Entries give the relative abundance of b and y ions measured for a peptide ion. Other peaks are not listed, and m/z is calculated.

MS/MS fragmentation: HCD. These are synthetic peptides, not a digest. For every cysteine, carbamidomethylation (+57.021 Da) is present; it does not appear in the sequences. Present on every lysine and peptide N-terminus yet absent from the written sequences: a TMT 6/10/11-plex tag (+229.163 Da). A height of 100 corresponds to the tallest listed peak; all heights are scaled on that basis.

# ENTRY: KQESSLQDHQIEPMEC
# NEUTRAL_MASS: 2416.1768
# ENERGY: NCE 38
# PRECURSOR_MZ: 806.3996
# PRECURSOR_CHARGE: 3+
179.048/27 y1
294.218/2 b1^2+
308.091/6 y2
358.247/1 b2^2+
422.768/4 b3^2+
439.132/4 y3
466.284/4 b4^2+
509.800/9 b5^2+
536.184/14 y4
566.342/10 b6^2+
587.428/6 b1
630.372/17 b7^2+
687.885/100 b8^2+
715.487/2 b2
756.415/28 b9^2+
820.444/21 b10^2+
844.529/3 b3
876.986/3 b11^2+
941.507/3 b12^2+
1018.593/3 b5
1259.736/3 b7
1374.763/8 b8

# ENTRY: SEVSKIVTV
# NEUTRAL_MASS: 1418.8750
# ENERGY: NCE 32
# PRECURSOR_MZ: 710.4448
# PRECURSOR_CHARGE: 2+
219.134/3 y2
317.202/6 b1
446.245/14 b2
495.305/22 b5^2+
545.313/8 b3
551.847/63 b6^2+
552.347/21 y8^2+
601.381/100 b7^2+
632.345/3 b4
651.905/48 b8^2+
788.544/2 y5
875.576/7 y6
974.645/5 y7
989.603/1 b5
1102.687/2 b6
1103.687/4 y8

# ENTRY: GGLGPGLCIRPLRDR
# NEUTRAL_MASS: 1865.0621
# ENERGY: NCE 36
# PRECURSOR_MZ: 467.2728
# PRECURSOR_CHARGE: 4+
175.119/53 y1
287.192/5 b1
290.146/4 y2
309.195/2 y7^3+
328.696/3 y5^2+
344.213/80 b2
362.538/3 y8^3+
400.233/3 y9^3+
419.240/1 y10^3+
446.247/12 y3
451.591/26 y11^3+
457.297/49 b3
463.288/3 y7^2+
470.598/15 y12^3+
514.319/100 b4
543.303/7 y8^2+
564.657/3 b14^3+
599.846/6 y9^2+
605.850/2 b10^2+
628.356/14 y10^2+
656.384/4 y5
668.393/36 b6
676.883/5 y11^2+
705.393/3 y12^2+
781.477/3 b7
925.569/1 y7

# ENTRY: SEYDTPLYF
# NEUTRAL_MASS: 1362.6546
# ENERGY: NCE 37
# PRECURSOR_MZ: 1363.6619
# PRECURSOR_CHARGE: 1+
317.202/11 b1
329.150/4 y2
446.245/29 b2
609.308/11 b3
724.335/100 b4
825.383/16 b5
922.436/8 b6
1035.520/6 b7

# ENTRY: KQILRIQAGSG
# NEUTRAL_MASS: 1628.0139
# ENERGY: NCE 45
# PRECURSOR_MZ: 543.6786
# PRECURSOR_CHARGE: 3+
163.071/57 y2
220.093/11 y3
294.218/18 b1^2+
358.247/66 b2^2+
414.789/100 b3^2+
419.188/7 y5
471.331/57 b4^2+
549.382/14 b5^2+
587.428/7 b1
605.924/34 b6^2+
669.953/11 b7^2+
688.374/14 y7
801.458/20 y8
914.542/14 y9
941.655/7 b4
1042.600/23 y10

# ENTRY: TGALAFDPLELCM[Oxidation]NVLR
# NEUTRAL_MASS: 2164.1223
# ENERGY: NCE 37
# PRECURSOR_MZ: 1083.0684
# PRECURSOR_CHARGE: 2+
175.119/24 y1
288.203/5 y2
331.218/16 b1
387.271/3 y3
388.239/19 b2
459.276/56 b3
501.314/6 y4
572.361/46 b4
643.398/40 b5
790.466/17 b6
905.493/100 b7
921.464/2 y7
1002.546/2 b8
1115.630/5 b9
1244.672/13 b10
1260.644/10 y10
1357.756/5 b11

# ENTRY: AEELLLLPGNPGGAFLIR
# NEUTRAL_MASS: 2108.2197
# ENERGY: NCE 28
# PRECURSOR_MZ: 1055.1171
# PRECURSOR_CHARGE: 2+
175.119/7 y1
288.203/1 y2
301.207/7 b1
401.287/1 y3
430.250/10 b2
548.355/1 y4
559.292/18 b3
672.377/24 b4
785.461/38 b5
830.488/12 y8
898.545/62 b6
944.531/2 y9
1001.553/4 y10
1011.629/87 b7
1098.605/100 y11
1211.690/24 y12
1279.746/4 b10
1324.774/12 y13
1437.858/6 y14
1550.942/3 y15
1679.984/2 y16

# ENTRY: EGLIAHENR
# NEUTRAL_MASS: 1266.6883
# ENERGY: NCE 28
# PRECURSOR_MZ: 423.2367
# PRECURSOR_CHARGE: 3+
175.119/23 y1
278.135/62 y4^2+
289.162/15 y2
313.654/38 y5^2+
370.196/8 y6^2+
416.234/23 b2
418.204/46 y3
425.753/8 b6^2+
490.274/8 b7^2+
529.318/100 b3
555.263/54 y4
626.300/54 y5
642.402/38 b4
713.440/31 b5

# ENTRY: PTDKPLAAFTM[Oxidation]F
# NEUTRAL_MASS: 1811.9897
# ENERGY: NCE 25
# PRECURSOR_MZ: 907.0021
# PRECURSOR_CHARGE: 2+
313.122/19 y2
414.169/21 y3
543.298/92 b3
555.850/11 b6^2+
561.238/10 y4
591.368/18 b7^2+
626.887/44 b8^2+
700.421/73 b9^2+
750.945/90 b10^2+
824.463/100 b11^2+
900.555/20 b4
913.449/9 y8
1110.692/11 b6
1181.729/12 b7
1252.767/13 b8
1270.707/44 y9
1399.835/17 b9
1500.883/7 b10

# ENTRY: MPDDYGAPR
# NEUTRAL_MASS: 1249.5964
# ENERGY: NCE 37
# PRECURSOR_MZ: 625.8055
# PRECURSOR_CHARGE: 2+
175.119/13 y1
272.172/14 y2
343.209/3 y3
361.211/52 b1
400.230/6 y4
445.704/2 y8^2+
563.294/100 y5
573.290/21 b3
678.321/37 y6
688.317/57 b4
793.348/5 y7
851.381/5 b5
890.400/57 y8
908.402/22 b6
979.439/18 b7